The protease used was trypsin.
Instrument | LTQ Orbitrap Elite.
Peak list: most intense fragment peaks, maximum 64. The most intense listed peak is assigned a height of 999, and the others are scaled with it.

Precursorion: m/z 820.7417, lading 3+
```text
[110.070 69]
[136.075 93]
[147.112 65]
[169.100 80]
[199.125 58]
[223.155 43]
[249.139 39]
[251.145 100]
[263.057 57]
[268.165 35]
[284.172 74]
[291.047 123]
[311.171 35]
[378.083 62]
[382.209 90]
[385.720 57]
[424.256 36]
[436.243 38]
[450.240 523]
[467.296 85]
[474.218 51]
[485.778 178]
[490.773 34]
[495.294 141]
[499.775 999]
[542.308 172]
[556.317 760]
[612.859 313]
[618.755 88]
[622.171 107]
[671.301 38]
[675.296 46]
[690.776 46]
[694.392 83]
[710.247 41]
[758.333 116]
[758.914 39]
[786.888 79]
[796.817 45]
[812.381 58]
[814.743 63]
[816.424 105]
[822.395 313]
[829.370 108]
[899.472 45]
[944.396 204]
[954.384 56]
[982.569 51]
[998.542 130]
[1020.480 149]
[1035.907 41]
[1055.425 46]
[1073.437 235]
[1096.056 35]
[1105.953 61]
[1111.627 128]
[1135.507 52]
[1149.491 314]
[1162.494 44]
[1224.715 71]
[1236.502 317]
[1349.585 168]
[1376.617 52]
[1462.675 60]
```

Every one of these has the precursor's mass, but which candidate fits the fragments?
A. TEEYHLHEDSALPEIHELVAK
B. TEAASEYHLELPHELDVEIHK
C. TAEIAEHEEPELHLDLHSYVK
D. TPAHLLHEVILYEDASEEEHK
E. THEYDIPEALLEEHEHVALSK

D
Matches among the b and y ions: 1 for A, 2 for B, 1 for C, 24 for D and 1 for E.

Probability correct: 99%
What each peak is: 499.78 [b9++], 556.32 [b10++], 450.24 [b8++], 1236.50 [y10], 612.86 [b11++], 1073.44 [y9], 944.40 [y8], 1349.59 [y11], 998.54 [b9], 1111.63 [b10], 758.33 [y6], 829.37 [y7], 816.42 [b14++], 136.08 [imm. Y], 618.76 [y10++], 694.39 [b12++], 284.17 [y2], 1224.72 [b11], 110.07 [imm. H], 147.11 [y1], 814.74 [precursor-H2O+++], 1462.68 [y12], 385.72 [b7++], 675.30 [y11++], 1055.43 [y9-H2O], 899.47 [b8], 758.91 [b13++], 671.30 [y5], 490.77 [b9-H2O++]